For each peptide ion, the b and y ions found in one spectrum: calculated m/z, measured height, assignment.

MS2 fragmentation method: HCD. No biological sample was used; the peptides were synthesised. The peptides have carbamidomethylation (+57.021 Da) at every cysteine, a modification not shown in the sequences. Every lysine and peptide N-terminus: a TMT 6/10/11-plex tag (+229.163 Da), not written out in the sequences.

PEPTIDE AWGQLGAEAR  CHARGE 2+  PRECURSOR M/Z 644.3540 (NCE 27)
175.119: 26 "y1"
246.156: 100 "y2"
301.207: 39 "b1"
375.199: 2 "y3"
446.236: 1 "y4"
487.287: 16 "b2"
503.257: 8 "y5"
544.308: 7 "b3"
616.341: 7 "y6"
672.367: 19 "b4"
744.400: 3 "y7"
785.451: 15 "b5"
801.421: 20 "y8"
842.472: 9 "b6"
913.509: 13 "b7"
987.501: 29 "y9"
1042.552: 53 "b8"
1113.589: 11 "b9"

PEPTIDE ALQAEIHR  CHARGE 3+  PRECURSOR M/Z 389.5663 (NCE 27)
156.593: 9 "y2^2"
175.119: 25 "y1"
213.135: 21 "y3^2"
301.207: 42 "b1"
312.178: 56 "y2"
313.174: 11 "y5^2"
414.291: 100 "b2"
425.262: 84 "y3"
542.350: 56 "b3"
554.305: 53 "y4"
613.387: 28 "b4"
625.342: 67 "y5"
742.430: 28 "b5"
753.400: 9 "y6"
855.514: 11 "b6"

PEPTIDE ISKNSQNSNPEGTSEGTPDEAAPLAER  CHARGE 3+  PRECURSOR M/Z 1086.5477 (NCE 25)
175.119: 11 "y1"
304.162: 5 "y2"
343.254: 6 "b1"
375.199: 5 "y3"
394.276: 3 "b3^2"
534.770: 7 "y10^2"
558.843: 4 "b6^2"
585.336: 33 "y5"
615.864: 7 "b7^2"
656.373: 9 "y6"
659.380: 13 "b8^2"
716.401: 70 "b9^2"
727.410: 13 "y7"
829.449: 57 "b11^2"
856.452: 31 "y8"
857.960: 15 "b12^2"
908.484: 37 "b13^2"
913.924: 52 "y18^2"
952.000: 19 "b14^2"
970.945: 4 "y19^2"
971.479: 4 "y9"
1016.521: 65 "b15^2"
1045.032: 21 "b16^2"
1068.532: 74 "y10"
1095.556: 100 "b17^2"
1116.678: 3 "b6"
1201.595: 47 "b19^2"
1226.601: 37 "y12"
1230.721: 4 "b7"
1266.117: 16 "b20^2"
1301.635: 15 "b21^2"
1317.753: 5 "b8"
1337.154: 47 "b22^2"
1414.678: 4 "y25^2"
1431.796: 31 "b9"
1442.222: 5 "b24^2"
1442.676: 20 "y14"
1458.194: 10 "y26^2"
1477.741: 5 "b25^2"
1542.262: 12 "b26^2"
1543.724: 7 "y15"
1600.745: 19 "y16"
1657.891: 3 "b11"
1826.840: 13 "y18"

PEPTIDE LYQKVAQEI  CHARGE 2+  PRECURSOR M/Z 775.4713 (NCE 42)
132.102: 7 "y1"
261.145: 2 "y2"
343.254: 100 "b1"
496.321: 86 "b4^2"
506.318: 60 "b2"
545.855: 58 "b5^2"
581.373: 37 "b6^2"
634.376: 57 "b3"
645.403: 29 "b7^2"
709.924: 12 "b8^2"
916.567: 11 "y6"
991.634: 8 "b4"
1044.625: 7 "y7"
1090.703: 4 "b5"
1161.740: 3 "b6"
1207.688: 10 "y8"

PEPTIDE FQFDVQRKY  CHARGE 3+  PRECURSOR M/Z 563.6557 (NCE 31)
377.239: 4 "b1"
412.253: 1 "y4^2"
461.787: 100 "y5^2"
505.297: 9 "b2"
519.301: 1 "y6^2"
539.339: 10 "y2"
575.814: 4 "b7^2"
592.835: 2 "y7^2"
652.366: 3 "b3"
656.864: 6 "y8^2"
767.393: 88 "b4"
866.461: 4 "b5"

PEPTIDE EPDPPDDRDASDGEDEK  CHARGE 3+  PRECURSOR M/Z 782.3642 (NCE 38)
359.213: 65 "b1"
376.276: 17 "y1"
456.266: 7 "b2"
505.318: 27 "y2"
540.256: 1 "y8^2"
571.292: 100 "b3"
620.345: 8 "y3"
668.345: 3 "b4"
675.820: 9 "y10^2"
733.334: 13 "y11^2"
790.847: 2 "y12^2"
806.409: 23 "y5"
839.374: 2 "y13^2"
880.425: 3 "b6"
887.900: 15 "y14^2"
921.436: 4 "y6"
995.452: 1 "b7"
1008.468: 5 "y7"
1079.505: 5 "y8"
1194.532: 4 "y9"

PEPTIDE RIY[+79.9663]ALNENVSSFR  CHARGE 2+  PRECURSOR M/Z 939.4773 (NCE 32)
175.119: 100 "y1"
322.187: 21 "y2"
386.271: 95 "b1"
409.219: 23 "y3"
496.251: 41 "y4"
499.355: 12 "b2"
520.778: 6 "b6^2"
585.299: 8 "b7^2"
595.320: 14 "y5"
642.321: 43 "b8^2"
691.855: 15 "b9^2"
709.363: 55 "y6"
742.385: 10 "b3"
813.422: 10 "b4"
838.405: 18 "y7"
852.421: 29 "b12^2"
926.506: 17 "b5"
952.448: 17 "y8"
1040.549: 20 "b6"
1065.532: 7 "y9"
1136.569: 9 "y10"
1169.592: 18 "b7"
1283.635: 12 "b8"
1379.599: 9 "y11"
1382.703: 13 "b9"
1492.683: 28 "y12"

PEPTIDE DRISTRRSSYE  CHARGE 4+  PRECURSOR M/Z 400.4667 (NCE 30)
148.060: 53 "y1"
251.153: 53 "b2^2"
311.124: 12 "y2"
320.193: 6 "b6^3"
345.197: 47 "b1"
372.226: 18 "b7^3"
418.890: 100 "y10^3"
430.248: 18 "b9^3"
484.602: 12 "b10^3"
493.239: 24 "y8^2"
549.781: 24 "y9^2"
627.831: 12 "y10^2"

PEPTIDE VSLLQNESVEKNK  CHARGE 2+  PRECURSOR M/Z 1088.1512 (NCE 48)
329.239: 62 "b1"
376.276: 13 "y1"
416.271: 100 "b2"
490.319: 12 "y2"
529.355: 39 "b3"
642.439: 15 "b4"
770.497: 9 "b5"
847.577: 4 "y3"
884.540: 5 "b6"
976.619: 2 "y4"
1013.583: 3 "b7"
1100.615: 2 "b8"

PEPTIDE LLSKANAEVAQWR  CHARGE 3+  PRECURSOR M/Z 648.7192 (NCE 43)
175.119: 74 "y1"
343.254: 77 "b1"
361.198: 18 "y2"
450.818: 24 "b4^2"
456.338: 28 "b2"
486.336: 16 "b5^2"
489.257: 8 "y3"
543.370: 50 "b3"
560.294: 15 "y4"
578.876: 30 "b7^2"
643.398: 100 "b8^2"
659.362: 28 "y5"
692.932: 26 "b9^2"
701.394: 5 "y10^2"
728.450: 13 "b10^2"
744.910: 10 "y11^2"
788.405: 9 "y6"
792.480: 4 "b11^2"
801.452: 12 "y12^2"
859.442: 11 "y7"
885.519: 5 "b12^2"
973.485: 10 "y8"
1044.522: 15 "y9"
1285.788: 2 "b8"

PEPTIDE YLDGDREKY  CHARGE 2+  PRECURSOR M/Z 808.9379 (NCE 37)
393.234: 53 "b1"
412.745: 18 "y4^2"
498.769: 65 "y6^2"
506.318: 21 "b2"
539.339: 27 "y2"
621.345: 80 "b3"
668.382: 22 "y3"
678.366: 9 "b4"
718.401: 8 "b8^2"
793.393: 48 "b5"
824.483: 52 "y4"
949.494: 11 "b6"
996.531: 100 "y6"
1078.537: 12 "b7"
1111.558: 11 "y7"
1224.642: 23 "y8"

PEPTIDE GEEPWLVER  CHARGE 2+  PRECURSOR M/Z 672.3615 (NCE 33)
175.119: 100 "y1"
287.192: 9 "b1"
304.162: 8 "y2"
403.230: 7 "y3"
416.234: 31 "b2"
516.314: 5 "y4"
545.277: 76 "b3"
642.330: 15 "b4"
702.393: 2 "y5"
799.446: 64 "y6"
828.409: 51 "b5"
928.489: 15 "y7"
941.493: 36 "b6"
1040.561: 18 "b7"
1057.531: 4 "y8"
1169.604: 22 "b8"

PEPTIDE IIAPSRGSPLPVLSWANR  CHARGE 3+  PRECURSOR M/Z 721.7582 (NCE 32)
175.119: 38 "y1"
289.162: 8 "y2"
343.254: 49 "b1"
434.284: 28 "b6^2"
456.338: 15 "b2"
462.795: 5 "b7^2"
471.761: 21 "y8^2"
506.311: 26 "b8^2"
527.375: 33 "b3"
576.830: 5 "y10^2"
611.379: 49 "b10^2"
633.310: 15 "y5"
709.440: 31 "b12^2"
711.460: 5 "b5"
746.394: 23 "y6"
765.982: 31 "b13^2"
809.498: 44 "b14^2"
818.950: 23 "y15^2"
845.463: 10 "y7"
854.468: 44 "y16^2"
902.538: 18 "b15^2"
911.010: 100 "y17^2"
938.056: 21 "b16^2"
942.516: 72 "y8"
995.078: 41 "b17^2"
1152.652: 21 "y10"
1221.752: 8 "b10"
1296.706: 15 "y12"